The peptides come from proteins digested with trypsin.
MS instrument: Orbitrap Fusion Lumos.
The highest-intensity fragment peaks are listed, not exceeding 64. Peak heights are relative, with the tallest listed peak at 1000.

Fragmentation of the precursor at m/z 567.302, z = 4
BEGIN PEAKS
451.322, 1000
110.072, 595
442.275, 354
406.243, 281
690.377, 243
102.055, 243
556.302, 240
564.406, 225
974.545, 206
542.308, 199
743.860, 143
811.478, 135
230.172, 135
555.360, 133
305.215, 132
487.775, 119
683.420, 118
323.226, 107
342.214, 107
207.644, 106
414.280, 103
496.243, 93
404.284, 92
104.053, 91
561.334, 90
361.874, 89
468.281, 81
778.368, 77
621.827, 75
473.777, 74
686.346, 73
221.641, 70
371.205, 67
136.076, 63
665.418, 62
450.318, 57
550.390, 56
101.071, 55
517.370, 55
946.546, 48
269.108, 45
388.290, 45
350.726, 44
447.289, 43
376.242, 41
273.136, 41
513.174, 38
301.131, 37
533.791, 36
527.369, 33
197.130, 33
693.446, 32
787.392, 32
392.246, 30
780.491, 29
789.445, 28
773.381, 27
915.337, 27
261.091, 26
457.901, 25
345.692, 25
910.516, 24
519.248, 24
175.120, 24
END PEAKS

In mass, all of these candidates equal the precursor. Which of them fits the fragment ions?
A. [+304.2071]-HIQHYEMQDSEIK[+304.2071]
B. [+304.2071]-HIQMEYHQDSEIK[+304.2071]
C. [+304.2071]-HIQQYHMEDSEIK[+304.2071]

C
Matched ions (b and y): 13 for A, 13 for B and 19 for C.

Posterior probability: 99%
Fragment matches: 451.322 y1, 110.072 immonium H, 442.275 b1, 406.243 b4++, 102.055 immonium E, 556.302 b6++, 564.406 y2, 974.545 b5, 743.860 b9++, 811.478 b4, 555.360 b2, 305.215 whole tag, 487.775 b5++, 683.420 b3, 342.214 b3++, 414.280 a1, 496.243 b9+++, 104.053 immonium M, 778.368 b10-H2O++, 621.827 b7++, 686.346 b8++, 221.641 b1++, 371.205 b6+++, 136.076 immonium Y, 101.071 immonium Q, 946.546 a5, 269.108 internal HM, 273.136 internal YH-CO, 301.131 internal YH, 527.369 a2, 693.446 y3, 261.091 internal ME, 457.901 b8+++
Likely co-fragmented peptide: [+304.2071]-AANEVSSADVK[+304.2071], charge 3, m/z 566.99; its peaks: 447.289 b2, 550.390 y2, 561.334 b3, 665.418 y3, 690.377 b4, 789.445 b5, 910.516 y6